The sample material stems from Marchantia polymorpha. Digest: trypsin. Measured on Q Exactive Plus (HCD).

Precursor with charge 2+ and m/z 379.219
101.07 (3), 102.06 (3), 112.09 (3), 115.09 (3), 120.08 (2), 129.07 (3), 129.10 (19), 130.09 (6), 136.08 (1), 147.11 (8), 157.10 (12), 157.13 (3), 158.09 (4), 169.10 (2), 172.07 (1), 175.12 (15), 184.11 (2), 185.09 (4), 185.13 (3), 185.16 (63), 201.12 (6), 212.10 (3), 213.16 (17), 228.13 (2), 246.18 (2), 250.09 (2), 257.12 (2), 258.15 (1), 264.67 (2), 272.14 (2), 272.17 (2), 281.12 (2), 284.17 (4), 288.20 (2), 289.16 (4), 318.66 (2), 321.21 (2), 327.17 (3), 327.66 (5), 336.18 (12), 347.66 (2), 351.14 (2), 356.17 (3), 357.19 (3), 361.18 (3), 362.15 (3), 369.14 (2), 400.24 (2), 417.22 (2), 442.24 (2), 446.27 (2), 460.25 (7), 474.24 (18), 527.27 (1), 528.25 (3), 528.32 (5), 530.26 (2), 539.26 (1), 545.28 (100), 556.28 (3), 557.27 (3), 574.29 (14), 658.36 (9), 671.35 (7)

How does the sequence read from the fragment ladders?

Neutral precursor mass: 756.423 Da, from m/z 379.219 at charge 2+.

With water plus a proton (19.018) as the starting point, the y ladder from the C-terminus reads:
y1 175.12: +156.10 = R
y? 289.16: +114.04 = a gap consistent with N, or G + G
y? 417.22: +128.06 = Q
y? 474.24: +57.02 = G
y? 545.28: +71.04 = A
y? 658.36: +113.08 = L/I
From the last y ion up to MH+: 99.07 = V

Reading, N- to C-terminus: VLAGQ(114.04 Da)R (unresolved stretches are given as masses). Any L could be I.

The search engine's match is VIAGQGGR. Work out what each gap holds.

Gap 114.04 -> GG (114.043)
Its calculated mass is 756.424 Da, and the precursor gives 756.423.

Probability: 99%
Peak labels: 101.07 (imm(Q)) | 112.09 (imm(R-NH3)) | 129.07 (internal-AG) | 157.13 (internal-IA-CO) | 158.09 (y1-NH3) | 175.12 (y1) | 185.13 (internal-IA) | 185.16 (a2) | 213.16 (b2) | 257.12 (internal-AGQ) | 272.14 (y3-NH3) | 289.16 (y3) | 417.22 (y4) | 474.24 (y5) | 528.25 (y6-NH3) | 545.28 (y6) | 658.36 (y7)